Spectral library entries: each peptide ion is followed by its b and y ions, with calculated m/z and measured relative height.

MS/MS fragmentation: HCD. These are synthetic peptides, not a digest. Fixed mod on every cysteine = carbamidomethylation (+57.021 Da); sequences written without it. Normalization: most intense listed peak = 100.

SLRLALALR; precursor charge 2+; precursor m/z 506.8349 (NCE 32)
{175.119, 100} y1
{201.123, 24} b2
{271.176, 18} b5++
{288.203, 7} y2
{327.719, 2} b6++
{357.224, 23} b3
{359.240, 11} y3
{363.237, 7} b7++
{406.777, 11} y7++
{419.779, 2} b8++
{463.319, 2} y8++
{470.309, 4} b4
{472.324, 20} y4
{541.346, 10} b5
{543.361, 47} y5
{654.430, 21} b6
{656.445, 64} y6
{725.467, 72} b7
{838.551, 51} b8

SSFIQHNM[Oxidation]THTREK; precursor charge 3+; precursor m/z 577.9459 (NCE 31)
{147.113, 13} y1
{175.071, 39} b2
{322.140, 41} b3
{435.224, 15} b4
{481.213, 10} b8++
{516.748, 20} y8++
{533.304, 13} y4
{585.278, 93} y9++
{649.307, 88} y10++
{670.363, 14} y5
{705.849, 100} y11++
{771.411, 21} y6
{779.383, 80} y12++
{793.362, 14} b13++
{822.899, 16} y13++

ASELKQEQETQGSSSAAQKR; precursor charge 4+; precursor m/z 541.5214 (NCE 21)
{159.076, 30} b2
{288.119, 8} b3
{340.512, 3} y10+++
{374.195, 12} y11+++
{393.703, 3} b7++
{401.203, 5} b4
{417.725, 3} y8++
{446.236, 35} y9++
{457.733, 15} b8++
{459.895, 5} y13+++
{510.265, 35} y10++
{522.254, 20} b9++
{560.789, 55} y11++
{572.778, 11} b10++
{588.294, 33} y16+++
{625.310, 41} y12++
{625.989, 55} y17+++
{636.807, 5} b11++
{663.656, 21} b19+++
{669.003, 100} y18+++
{689.339, 8} y13++
{698.014, 41} y19+++
{786.399, 5} b7
{914.458, 5} b8
{1043.500, 5} b9

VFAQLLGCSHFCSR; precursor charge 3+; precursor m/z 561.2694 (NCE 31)
{175.119, 6} y1
{247.144, 61} b2
{262.151, 6} y2
{318.181, 11} b3
{353.658, 7} y5++
{397.174, 9} y6++
{422.182, 19} y3
{446.240, 4} b4
{477.189, 17} y7++
{505.700, 85} y8++
{559.324, 2} b5
{562.242, 100} y9++
{569.250, 31} y4
{618.784, 86} y10++
{682.814, 21} y11++
{706.309, 22} y5
{718.332, 100} y12++
{791.866, 20} y13++
{793.341, 31} y6
{953.372, 20} y7
{1010.393, 91} y8
{1123.477, 47} y9
{1236.561, 21} y10

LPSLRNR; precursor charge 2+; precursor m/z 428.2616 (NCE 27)
{175.119, 16} y1
{211.144, 6} b2
{289.162, 2} y2
{298.176, 1} b3
{323.193, 11} y5++
{371.720, 100} y6++
{558.347, 2} y4
{567.361, 5} b5
{645.379, 12} y5
{742.432, 9} y6

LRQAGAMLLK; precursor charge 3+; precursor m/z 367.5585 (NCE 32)
{147.113, 100} y1
{199.629, 10} b3++
{252.664, 2} y4++
{260.197, 71} y2
{270.192, 43} b2
{299.177, 5} b6++
{373.281, 47} y3
{398.251, 64} b3
{469.288, 8} b4
{494.292, 12} y9++
{504.321, 30} y4
{526.310, 62} b5
{575.359, 11} y5
{597.347, 44} b6
{632.380, 15} y6
{728.387, 19} b7

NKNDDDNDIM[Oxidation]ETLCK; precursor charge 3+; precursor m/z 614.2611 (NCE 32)
{147.113, 19} y1
{243.145, 9} b2
{307.143, 53} y2
{357.188, 4} b3
{399.180, 12} y6++
{408.660, 3} b7++
{420.228, 20} y3
{455.722, 12} y7++
{466.173, 22} b8++
{472.215, 10} b4
{521.275, 28} y4
{587.242, 15} b5
{650.318, 52} y5
{702.269, 18} b6
{797.353, 100} y6
{910.437, 13} y7
{931.339, 88} b8
{1044.423, 4} b9

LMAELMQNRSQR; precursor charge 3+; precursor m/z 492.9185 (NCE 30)
{175.119, 3} y1
{245.132, 6} b2
{460.230, 3} y7++
{516.772, 13} y8++
{581.293, 12} y9++
{616.812, 100} y10++
{682.332, 39} y11++

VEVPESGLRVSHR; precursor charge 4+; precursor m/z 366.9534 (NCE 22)
{175.119, 7} y1
{229.118, 39} b2
{275.500, 2} y7+++
{304.510, 8} y8+++
{327.693, 1} y5++
{328.187, 12} b3
{379.876, 100} y10+++
{384.235, 4} y6++
{399.210, 1} y3
{412.746, 32} y7++
{412.898, 12} y11+++
{425.239, 9} b4
{456.262, 81} y8++
{498.278, 2} y4
{520.783, 23} y9++
{554.282, 3} b5
{569.310, 63} y10++